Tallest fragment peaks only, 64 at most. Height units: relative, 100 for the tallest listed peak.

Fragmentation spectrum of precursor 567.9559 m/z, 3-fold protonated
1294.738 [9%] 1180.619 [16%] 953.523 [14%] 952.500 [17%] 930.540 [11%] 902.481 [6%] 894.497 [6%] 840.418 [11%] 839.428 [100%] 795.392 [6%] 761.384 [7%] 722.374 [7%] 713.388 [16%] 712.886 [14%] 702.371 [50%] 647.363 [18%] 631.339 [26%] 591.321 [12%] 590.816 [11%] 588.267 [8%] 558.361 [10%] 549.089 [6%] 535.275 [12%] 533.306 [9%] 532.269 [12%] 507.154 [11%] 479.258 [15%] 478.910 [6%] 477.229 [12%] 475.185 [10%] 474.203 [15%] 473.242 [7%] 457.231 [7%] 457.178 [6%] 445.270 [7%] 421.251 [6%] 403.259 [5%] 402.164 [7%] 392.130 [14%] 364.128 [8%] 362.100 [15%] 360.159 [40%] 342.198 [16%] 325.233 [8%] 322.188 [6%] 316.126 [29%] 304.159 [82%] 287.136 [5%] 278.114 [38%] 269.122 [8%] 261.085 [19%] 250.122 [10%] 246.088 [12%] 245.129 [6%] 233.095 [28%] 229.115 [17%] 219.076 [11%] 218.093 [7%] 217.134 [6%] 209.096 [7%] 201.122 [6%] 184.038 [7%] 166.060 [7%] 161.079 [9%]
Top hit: YNMLDIIHAVIDER
How sure: confident
Modified residues: none; Chemical formula: C75H120N20O23S; Calculated mass: 1700.8556 Da; Precursor mass error: -5.7 ppm; Matched intensity: 67%; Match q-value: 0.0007; Protein: Propionyl-CoA carboxylase beta chain, mitochondrial (Pccb, P07633); Observed mass: 1700.846 Da; Cleavage: one end was not made by the enzyme; Stretches of unproven order: Y1-N2, I11-D12, E13-R14
Peak labels: 839.428: y_7 | 304.159: y_2 | 702.371: y_6 | 360.159: internal MLD | 278.114: b_2 | 631.339: y_5 | 261.085: b_2-17 | 647.363: y_11^2 | 229.115: internal LD | 952.500: y_8 | 713.388: y_12^2+i | 342.198: internal LDI | 1180.619: y_10 | 479.258: internal DIIH | 474.203: internal NMLD | 712.886: y_12^2 | 392.130: b_3-17 | 532.269: y_4 | 246.088: internal NM | 591.321: y_10^2+i | 590.816: y_10^2 | 250.122: a_2 | 533.306: y_9^2 | 218.093: internal NM-28 | 761.384: y_13-17^2 | 473.242: internal MLDI | 402.164: y_3-17 | 217.134: internal ML-28 | 421.251: internal IHAV | 201.122: internal LD-28 | 245.129: internal ML | 287.136: y_2-17

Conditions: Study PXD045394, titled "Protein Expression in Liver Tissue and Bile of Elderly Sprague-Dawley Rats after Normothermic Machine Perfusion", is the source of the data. Sampled organism(s): Rattus norvegicus. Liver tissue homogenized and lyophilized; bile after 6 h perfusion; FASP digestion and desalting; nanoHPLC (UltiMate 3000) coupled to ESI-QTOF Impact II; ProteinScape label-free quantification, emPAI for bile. Sample conditions: strain: Sprague-Dawley; material: liver tissue. The digest was prepared with trypsin. Instrument for these spectra: impact II.